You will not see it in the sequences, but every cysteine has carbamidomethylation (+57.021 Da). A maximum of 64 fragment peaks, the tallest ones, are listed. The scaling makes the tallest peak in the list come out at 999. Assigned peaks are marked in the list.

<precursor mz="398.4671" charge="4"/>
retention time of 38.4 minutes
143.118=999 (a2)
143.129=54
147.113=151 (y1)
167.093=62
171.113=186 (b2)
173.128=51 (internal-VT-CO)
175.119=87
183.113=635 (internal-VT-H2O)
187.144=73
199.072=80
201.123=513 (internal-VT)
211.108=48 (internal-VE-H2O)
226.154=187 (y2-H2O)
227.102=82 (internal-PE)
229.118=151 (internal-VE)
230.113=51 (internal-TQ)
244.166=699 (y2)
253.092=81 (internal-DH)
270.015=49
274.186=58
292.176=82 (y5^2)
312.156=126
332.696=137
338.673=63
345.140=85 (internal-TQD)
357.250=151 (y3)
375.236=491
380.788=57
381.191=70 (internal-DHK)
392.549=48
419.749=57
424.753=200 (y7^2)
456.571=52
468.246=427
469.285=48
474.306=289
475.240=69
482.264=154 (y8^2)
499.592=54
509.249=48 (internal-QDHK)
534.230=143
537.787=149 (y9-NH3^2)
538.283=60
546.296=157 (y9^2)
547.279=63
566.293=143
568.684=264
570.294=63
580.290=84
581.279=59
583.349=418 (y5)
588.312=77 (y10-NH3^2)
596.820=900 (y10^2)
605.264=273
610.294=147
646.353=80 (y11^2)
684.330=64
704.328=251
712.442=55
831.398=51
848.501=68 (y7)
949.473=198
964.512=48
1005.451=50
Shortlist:
#1 AVEVTQDHKPELPK: 99%
Explained intensity: 60%
Cleavages seen: 10 of 13
Source protein: Protein phosphatase 1D (PPM1D, O15297)
Protein positions: 210-223
Observed mass: 1589.839 Da

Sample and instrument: The biological material was derived from Homo sapiens. Conditions of this sample: strain: NB4; material: cells; medium: RPMI-1640; method: label-free nanoLC-MS/MS, Q Exactive, Top10 HCD. Digest: trypsin. The spectra were recorded with HCD fragmentation.